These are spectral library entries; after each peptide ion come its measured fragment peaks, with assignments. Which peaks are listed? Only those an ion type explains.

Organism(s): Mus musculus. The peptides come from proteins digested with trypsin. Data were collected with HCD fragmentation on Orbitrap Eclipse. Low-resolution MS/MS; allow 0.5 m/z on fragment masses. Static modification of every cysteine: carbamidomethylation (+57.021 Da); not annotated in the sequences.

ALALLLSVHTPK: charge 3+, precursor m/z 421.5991
185.16	100	b(2)
227.13	20	y(2)-NH3
244.16	13	y(2)
256.10	22	b(3)
298.27	34	b(6)++
327.33	16	y(3)-H2O
345.10	26	y(3)
438.91	21	y(8)-H2O++
447.92	54	y(8)++
504.37	18	y(9)++
539.91	28	y(10)++
581.38	14	y(5)
668.53	79	y(6)
781.49	47	y(7) or b(8)
894.46	29	y(8)
895.33	14	y(8) isotope
Posterior probability: 0.99

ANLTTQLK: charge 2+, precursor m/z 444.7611
186.14	47	b(2)
242.25	8	y(2)-H2O
260.25	19	y(2)
388.39	12	y(3)
400.25	9	b(4)
489.33	42	y(4)
573.31	11	y(5)-NH3
590.36	61	y(5)
612.26	100	b(6)-NH3
703.44	56	y(6)
725.36	34	b(7)-NH3
Posterior probability: 0.90
Close rivals: QTLQSAIK (0.05)

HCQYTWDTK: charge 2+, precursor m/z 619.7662
230.19	50	y(2)-H2O
248.15	91	y(2)
298.11	71	b(2)
363.26	22	y(3)
408.20	28	b(3)-H2O
426.12	19	b(3)
471.42	14	y(7)++
532.21	17	y(4)-NH3
589.35	26	b(4)
610.94	100	p-H2O++
650.38	40	y(5)
672.24	15	b(5)-H2O
690.34	20	b(5)
813.32	42	y(6)
923.35	20	y(7)-H2O
941.39	37	y(7)
991.39	70	b(7)
Posterior probability: 0.99